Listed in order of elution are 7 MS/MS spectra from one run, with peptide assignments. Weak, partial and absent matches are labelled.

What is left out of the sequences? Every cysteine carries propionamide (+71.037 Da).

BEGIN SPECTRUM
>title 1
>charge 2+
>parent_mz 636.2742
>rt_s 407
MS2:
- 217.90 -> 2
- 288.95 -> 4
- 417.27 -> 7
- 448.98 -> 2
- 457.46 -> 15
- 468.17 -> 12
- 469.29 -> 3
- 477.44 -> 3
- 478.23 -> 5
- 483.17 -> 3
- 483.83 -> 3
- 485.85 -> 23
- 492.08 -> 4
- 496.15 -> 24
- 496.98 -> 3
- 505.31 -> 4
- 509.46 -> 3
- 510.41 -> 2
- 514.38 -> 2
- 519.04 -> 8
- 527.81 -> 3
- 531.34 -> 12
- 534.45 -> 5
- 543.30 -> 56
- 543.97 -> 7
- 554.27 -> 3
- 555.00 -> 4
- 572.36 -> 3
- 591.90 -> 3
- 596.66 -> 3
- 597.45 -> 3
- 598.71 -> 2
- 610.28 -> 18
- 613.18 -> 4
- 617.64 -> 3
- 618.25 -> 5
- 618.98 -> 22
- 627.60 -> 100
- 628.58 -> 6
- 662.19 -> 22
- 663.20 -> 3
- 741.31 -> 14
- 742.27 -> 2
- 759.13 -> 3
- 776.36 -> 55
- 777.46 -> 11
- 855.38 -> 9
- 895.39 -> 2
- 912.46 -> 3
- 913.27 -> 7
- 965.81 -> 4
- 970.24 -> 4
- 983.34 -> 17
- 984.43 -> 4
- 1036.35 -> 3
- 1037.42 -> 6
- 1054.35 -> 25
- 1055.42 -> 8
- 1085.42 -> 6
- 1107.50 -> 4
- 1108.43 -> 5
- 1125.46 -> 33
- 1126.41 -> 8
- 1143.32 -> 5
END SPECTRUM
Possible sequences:
1) GEDGHNMNGAAAK (prob. 99%)
Modifications: none; Bond coverage: 11 of 12; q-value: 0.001; Organism: Desulfovibrio falkowii; Order not fixed by the main ion series: G1-E2
Marked peaks: 417.27 is y5; 531.34 is y6 +N; 662.19 is y7 +M; 776.36 is y8 +N; 457.46 is y9++ +H; 485.85 is y10++ +G; 1085.42 is y11 +D; 543.30 is y11++; 496.15 is b5; 610.28 is b6 +N; 741.31 is b7 +M; 855.38 is b8 +N; 912.46 is b9 +G; 983.34 is b10 +A; 1054.35 is b11 +A; 1125.46 is b12 +A; 478.23 is b5-H2O; 1036.35 is b11-H2O; 1037.42 is b11-NH3; 1107.50 is b12-H2O; 1108.43 is b12-NH3; 468.17 is a5; 627.60 is parent-H2O++; 496.98 is b5 iso1; 663.20 is y7 iso1; 742.27 is b7 iso1; 777.46 is y8 iso1; 984.43 is b10 iso1; 1055.42 is b11 iso1; 1126.41 is b12 iso1

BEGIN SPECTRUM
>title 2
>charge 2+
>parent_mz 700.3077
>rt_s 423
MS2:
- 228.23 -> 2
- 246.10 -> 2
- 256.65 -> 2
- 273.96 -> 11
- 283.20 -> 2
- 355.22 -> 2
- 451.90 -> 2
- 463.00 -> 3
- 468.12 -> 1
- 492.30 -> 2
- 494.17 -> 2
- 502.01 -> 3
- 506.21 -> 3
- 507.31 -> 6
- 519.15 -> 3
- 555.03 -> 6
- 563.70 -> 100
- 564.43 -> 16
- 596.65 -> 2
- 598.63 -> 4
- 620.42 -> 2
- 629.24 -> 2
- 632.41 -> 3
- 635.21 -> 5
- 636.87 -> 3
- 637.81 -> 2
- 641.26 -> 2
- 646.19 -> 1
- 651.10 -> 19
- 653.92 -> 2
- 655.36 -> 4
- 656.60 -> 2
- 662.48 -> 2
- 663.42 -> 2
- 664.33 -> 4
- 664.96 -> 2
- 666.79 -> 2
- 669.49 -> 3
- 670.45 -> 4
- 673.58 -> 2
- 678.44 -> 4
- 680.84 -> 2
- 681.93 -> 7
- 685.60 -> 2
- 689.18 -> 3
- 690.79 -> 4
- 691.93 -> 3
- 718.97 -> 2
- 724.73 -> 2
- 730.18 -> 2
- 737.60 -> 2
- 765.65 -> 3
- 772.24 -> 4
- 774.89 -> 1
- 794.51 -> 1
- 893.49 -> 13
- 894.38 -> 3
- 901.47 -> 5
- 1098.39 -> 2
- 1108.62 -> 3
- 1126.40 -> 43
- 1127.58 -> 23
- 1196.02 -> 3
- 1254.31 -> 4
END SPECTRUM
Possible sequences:
1) VCPQEHQCEGK (prob. 98%)
Modifications: only the fixed ones; Bond coverage: 6 of 10; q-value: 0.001; Organism: Desulfovibrio falkowii; Order not fixed by the main ion series: P3-Q4, C8-K11
Marked peaks: 507.31 is y4; 635.21 is y5 +Q; 772.24 is y6 +H; 901.47 is y7 +E; 1126.40 is y9 +PQ; 563.70 is y9++; 651.10 is y10++ +C; 273.96 is b2 +VC; 893.49 is b7; 1108.62 is y9-H2O; 894.38 is b7 iso1; 1127.58 is y9 iso1

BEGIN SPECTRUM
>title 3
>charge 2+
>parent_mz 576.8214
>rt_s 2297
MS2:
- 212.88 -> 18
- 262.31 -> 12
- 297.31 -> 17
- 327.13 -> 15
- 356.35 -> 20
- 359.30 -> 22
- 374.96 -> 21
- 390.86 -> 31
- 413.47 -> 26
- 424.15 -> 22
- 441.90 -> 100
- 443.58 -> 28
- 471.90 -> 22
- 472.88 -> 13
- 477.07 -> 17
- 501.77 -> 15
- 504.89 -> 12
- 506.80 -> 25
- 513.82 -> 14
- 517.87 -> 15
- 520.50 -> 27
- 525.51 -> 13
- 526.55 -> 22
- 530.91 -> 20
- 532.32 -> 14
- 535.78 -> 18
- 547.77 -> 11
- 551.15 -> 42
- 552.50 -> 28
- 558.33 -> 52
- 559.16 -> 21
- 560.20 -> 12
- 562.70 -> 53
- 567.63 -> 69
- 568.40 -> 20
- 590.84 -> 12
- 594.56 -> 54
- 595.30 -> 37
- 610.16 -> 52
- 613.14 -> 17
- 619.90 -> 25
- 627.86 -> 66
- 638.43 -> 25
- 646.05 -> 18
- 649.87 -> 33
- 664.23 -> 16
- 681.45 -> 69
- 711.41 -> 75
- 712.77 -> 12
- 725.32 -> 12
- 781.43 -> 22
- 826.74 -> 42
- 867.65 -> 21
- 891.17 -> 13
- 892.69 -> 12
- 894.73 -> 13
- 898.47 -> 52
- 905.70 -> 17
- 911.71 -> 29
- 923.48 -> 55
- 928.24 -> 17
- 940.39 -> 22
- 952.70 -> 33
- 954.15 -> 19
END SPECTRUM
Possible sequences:
1) IVNDPAAPLSR (prob. 95%)
Modifications: none; Bond coverage: 7 of 10; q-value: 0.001; Organism: Desulfovibrio falkowii; Order not fixed by the main ion series: P5-A6, P8-L9, S10-R11
Marked peaks: 262.31 is y2 +SR; 711.41 is y7; 356.35 is y7++; 940.39 is y9 +ND; 520.50 is y10++ +V; 327.13 is b3 +IVN; 610.16 is b6 +DPA; 681.45 is b7 +A; 424.15 is b4-H2O; 567.63 is parent-H2O++

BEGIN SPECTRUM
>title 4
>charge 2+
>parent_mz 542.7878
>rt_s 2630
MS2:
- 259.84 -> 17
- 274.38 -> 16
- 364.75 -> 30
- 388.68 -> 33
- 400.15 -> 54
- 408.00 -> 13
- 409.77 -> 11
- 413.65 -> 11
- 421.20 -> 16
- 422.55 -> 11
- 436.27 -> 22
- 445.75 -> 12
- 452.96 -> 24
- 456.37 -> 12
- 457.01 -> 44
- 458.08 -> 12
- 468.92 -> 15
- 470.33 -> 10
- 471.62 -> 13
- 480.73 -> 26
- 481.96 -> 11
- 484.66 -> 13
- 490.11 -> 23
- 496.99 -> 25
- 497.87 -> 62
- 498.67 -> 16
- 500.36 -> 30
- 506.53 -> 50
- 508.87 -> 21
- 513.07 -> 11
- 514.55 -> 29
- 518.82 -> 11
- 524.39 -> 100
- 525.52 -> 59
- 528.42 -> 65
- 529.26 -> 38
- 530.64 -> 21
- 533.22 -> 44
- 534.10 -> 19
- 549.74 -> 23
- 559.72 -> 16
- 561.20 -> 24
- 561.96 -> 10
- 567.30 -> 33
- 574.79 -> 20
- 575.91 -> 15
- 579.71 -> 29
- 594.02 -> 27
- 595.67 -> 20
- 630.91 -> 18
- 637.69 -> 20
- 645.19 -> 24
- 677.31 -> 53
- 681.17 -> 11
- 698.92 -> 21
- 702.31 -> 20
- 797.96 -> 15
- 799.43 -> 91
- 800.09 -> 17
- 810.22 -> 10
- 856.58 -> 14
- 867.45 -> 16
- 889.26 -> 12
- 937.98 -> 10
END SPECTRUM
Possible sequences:
1) GDLPAINADAK (prob. 90%)
Modifications: none; Bond coverage: 5 of 10; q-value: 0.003; Organism: Desulfovibrio falkowii; Order not fixed by the main ion series: G1-D2, A5-I6, N7-D9, A10-K11
Marked peaks: 259.84 is y5++; 702.31 is y7 +AI; 799.43 is y8 +P; 400.15 is y8++; 457.01 is y9++ +L; 567.30 is b6; 867.45 is b9 +NAD; 436.27 is b5-H2O

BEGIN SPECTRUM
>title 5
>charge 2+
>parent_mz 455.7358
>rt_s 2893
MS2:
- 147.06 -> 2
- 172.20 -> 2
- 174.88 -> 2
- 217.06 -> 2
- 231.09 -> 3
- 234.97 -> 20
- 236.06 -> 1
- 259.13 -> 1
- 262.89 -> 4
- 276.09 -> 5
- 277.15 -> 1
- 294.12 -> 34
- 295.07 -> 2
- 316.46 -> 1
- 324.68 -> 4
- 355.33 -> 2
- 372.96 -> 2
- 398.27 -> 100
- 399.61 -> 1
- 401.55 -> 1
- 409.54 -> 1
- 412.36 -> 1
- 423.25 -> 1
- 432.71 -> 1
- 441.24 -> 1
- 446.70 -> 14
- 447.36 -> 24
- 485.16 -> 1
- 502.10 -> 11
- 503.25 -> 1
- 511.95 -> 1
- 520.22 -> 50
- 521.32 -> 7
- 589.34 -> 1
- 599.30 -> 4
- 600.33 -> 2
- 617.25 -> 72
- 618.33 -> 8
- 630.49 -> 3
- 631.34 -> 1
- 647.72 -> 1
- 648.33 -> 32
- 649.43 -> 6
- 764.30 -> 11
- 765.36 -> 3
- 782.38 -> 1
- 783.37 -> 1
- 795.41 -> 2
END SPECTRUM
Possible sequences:
1) DFKPEFK (prob. 98%)
Modifications: none; Bond coverage: 5 of 6; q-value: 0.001; Organism: Desulfovibrio falkowii; Order not fixed by the main ion series: P4-E5
Marked peaks: 147.06 is y1 +K; 294.12 is y2 +F; 520.22 is y4 +PE; 648.33 is y5 +K; 324.68 is y5++; 398.27 is y6++ +F; 617.25 is b5; 764.30 is b6 +F; 276.09 is y2-H2O; 599.30 is b5-H2O; 234.97 is a2; 446.70 is parent-H2O++; 521.32 is y4 iso1; 600.33 is b5-H2O iso1; 618.33 is b5 iso1; 649.43 is y5 iso1; 765.36 is b6 iso1

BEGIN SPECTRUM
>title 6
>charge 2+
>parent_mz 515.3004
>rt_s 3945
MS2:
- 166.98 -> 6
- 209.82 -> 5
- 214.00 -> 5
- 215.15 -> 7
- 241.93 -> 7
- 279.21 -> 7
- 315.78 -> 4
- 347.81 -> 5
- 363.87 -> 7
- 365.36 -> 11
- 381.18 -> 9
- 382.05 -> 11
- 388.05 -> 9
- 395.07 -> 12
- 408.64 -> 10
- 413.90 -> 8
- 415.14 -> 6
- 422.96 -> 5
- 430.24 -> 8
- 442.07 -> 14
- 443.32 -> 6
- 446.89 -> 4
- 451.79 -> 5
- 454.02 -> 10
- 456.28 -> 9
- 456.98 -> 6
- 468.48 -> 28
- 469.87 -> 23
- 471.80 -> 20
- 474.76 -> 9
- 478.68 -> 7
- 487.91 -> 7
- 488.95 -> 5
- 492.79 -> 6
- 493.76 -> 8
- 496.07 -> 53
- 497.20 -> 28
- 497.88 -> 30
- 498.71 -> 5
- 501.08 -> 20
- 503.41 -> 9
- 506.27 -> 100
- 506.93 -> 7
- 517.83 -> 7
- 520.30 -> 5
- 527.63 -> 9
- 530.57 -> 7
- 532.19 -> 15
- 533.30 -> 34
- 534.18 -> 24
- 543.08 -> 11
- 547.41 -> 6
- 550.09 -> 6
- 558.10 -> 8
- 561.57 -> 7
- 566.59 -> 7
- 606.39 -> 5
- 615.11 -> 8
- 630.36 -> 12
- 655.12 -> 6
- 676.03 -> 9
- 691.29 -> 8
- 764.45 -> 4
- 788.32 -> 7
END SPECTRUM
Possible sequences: unidentified

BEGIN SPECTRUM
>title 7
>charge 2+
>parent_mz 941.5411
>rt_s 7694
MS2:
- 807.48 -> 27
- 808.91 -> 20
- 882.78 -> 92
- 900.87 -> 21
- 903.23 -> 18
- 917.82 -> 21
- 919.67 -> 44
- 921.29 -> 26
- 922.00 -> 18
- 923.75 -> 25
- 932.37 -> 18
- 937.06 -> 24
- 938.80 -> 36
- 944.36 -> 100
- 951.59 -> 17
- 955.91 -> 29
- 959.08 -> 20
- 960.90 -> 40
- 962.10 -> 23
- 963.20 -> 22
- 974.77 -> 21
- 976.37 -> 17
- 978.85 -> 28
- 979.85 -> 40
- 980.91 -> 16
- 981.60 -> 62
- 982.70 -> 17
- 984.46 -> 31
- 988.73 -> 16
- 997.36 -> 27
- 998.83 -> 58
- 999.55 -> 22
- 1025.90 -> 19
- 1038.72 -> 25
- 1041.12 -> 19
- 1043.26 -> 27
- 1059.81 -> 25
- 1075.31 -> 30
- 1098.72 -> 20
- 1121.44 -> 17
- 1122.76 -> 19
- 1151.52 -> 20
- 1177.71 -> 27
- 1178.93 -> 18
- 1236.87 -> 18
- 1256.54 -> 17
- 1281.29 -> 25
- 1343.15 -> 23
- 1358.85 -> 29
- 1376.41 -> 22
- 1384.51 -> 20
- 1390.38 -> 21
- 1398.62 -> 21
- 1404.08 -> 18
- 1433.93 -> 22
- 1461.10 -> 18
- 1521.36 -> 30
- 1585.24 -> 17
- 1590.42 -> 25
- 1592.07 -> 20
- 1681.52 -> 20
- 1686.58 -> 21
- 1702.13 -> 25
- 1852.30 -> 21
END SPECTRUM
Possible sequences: unassigned

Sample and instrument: Source species: Desulfovibrio falkowii. Tests whether Desulfovibrio desulfuricans strain G11 fixes CO2 through the reductive glycine pathway. Label-free proteomes of cells grown autotrophically (H2/CO2/sulphate) were compared with cells grown heterotrophically with added acetate (acetate/H2/CO2/sulphate), in biological replicates; only two heterotrophic runs are in this set. Sample conditions: strain: G11 (DSM 7057); material: cells; medium: heterotrophic (acetate/H2/CO2/sulphate); time: late exponential phase. Proteins were proteolysed with trypsin. Mass spectrometer LTQ Orbitrap, fragmentation CID. Low-resolution MS/MS; allow 0.5 m/z on fragment masses.